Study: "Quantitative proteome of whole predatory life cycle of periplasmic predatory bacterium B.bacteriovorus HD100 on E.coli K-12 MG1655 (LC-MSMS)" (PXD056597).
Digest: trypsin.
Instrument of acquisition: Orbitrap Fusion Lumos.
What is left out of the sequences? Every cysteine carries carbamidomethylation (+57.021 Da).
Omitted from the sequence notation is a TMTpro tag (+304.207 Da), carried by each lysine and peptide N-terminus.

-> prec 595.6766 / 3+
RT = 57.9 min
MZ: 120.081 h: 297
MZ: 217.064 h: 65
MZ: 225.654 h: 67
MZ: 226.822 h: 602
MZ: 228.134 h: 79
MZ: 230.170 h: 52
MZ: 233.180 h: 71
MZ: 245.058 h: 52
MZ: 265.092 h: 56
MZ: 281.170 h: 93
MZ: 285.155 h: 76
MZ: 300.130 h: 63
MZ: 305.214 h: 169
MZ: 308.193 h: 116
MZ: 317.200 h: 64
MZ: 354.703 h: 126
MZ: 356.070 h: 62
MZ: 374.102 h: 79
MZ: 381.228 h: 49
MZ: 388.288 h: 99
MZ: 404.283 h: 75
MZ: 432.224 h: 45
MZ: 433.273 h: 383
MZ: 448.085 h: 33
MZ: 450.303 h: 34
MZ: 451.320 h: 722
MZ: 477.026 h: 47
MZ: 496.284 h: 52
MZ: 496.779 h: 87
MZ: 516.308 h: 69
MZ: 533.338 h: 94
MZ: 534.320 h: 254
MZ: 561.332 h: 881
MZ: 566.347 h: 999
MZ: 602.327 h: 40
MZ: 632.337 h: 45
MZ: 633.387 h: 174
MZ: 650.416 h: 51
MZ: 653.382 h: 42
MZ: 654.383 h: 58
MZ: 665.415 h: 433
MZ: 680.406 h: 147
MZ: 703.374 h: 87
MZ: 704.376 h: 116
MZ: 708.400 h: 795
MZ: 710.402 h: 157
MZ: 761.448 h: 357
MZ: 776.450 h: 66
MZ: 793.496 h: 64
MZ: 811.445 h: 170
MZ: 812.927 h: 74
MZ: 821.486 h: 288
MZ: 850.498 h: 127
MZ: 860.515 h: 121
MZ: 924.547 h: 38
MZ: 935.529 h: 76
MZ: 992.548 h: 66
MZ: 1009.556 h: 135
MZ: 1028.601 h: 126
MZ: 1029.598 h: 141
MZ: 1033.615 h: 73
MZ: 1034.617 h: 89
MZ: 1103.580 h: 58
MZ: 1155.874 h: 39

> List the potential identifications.
QQFLNGQVDK
How sure: 99%

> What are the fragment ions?
451.320 y1, 566.347 y2, 665.415 y3, 850.498 y5, 433.273 b1, 561.332 b2, 708.400 b3, 821.486 b4, 935.529 b5, 992.548 b6, 776.450 y4-NH3, 1103.580 b7-NH3, 533.338 a2, 680.406 a3, 228.134 int(LN), 285.155 int(LNG), 300.130 int(NGQ), 432.224 int(FLNG), 120.081 Imm-F, 305.214 tag ion
Probably mixed in: GATVQVITGSDK (3+, m/z 595.35): 534.320 b3, 633.387 b4, 653.382 y3, 710.402 y4, 761.448 b5, 811.445 y5, 860.515 b6